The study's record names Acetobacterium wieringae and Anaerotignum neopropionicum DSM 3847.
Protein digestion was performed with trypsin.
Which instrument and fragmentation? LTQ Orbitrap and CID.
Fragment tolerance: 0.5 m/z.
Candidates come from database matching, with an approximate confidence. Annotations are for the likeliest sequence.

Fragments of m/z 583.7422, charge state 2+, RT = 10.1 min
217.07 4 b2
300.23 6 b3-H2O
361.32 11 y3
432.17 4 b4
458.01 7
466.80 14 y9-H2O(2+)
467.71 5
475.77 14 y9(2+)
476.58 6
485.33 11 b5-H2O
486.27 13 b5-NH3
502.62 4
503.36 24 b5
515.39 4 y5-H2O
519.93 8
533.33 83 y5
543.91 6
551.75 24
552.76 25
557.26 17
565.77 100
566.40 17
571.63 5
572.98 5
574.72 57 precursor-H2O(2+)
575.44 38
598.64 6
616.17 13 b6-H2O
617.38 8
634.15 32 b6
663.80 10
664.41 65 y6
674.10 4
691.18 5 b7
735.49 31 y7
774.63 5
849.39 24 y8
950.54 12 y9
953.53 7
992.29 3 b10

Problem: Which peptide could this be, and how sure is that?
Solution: DTTNAMGDGER
Assignment confidence: 99%
Close rivals: none found

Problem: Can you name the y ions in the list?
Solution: y3, y5, y6, y7, y8 and y9.